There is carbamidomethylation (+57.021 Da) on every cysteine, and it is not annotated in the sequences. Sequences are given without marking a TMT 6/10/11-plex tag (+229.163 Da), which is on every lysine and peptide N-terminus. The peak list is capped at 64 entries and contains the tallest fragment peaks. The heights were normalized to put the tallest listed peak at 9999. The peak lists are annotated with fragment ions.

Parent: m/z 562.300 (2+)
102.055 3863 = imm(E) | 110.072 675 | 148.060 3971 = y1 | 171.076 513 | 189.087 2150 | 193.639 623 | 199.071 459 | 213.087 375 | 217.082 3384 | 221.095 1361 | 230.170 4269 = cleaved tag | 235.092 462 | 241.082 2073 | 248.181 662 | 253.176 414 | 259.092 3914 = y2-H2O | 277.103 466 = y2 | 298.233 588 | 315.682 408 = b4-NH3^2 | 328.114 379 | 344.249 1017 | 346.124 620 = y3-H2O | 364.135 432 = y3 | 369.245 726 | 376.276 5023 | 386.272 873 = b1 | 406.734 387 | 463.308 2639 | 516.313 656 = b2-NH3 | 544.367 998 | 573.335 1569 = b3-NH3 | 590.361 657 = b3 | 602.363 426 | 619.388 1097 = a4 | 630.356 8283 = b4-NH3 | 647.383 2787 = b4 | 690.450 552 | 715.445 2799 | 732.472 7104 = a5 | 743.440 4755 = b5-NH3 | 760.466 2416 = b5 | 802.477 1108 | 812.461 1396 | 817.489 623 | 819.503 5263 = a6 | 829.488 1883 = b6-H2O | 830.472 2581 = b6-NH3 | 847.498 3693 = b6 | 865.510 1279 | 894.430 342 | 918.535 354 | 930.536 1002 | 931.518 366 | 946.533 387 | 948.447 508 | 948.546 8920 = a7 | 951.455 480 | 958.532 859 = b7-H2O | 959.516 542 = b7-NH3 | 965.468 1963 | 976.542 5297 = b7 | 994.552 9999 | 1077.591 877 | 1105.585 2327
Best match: RFGGLSEE [99%]
Elemental formula: C46[13C]4H79N12[15N]O16 | Share of listed intensity explained: 60% | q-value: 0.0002 | Protein: Isoprenyl transferase (uppS, P60476) | Protein positions: 249-256 | Organism: Staphylococcus aureus

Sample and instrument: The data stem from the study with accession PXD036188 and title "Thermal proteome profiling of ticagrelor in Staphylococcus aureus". Origin (species): Staphylococcus aureus. Two-dimensional thermal proteome profiling (temperature and ticagrelor concentration) was used to find proteins whose stability or abundance changes when Staphylococcus aureus lysate or live cells are exposed to the antiplatelet drug ticagrelor. This was part of a study of drug combinations in Gram-positive bacteria, where ticagrelor synergised with cationic antibiotics. The protease here was trypsin. Source instrument: Q Exactive.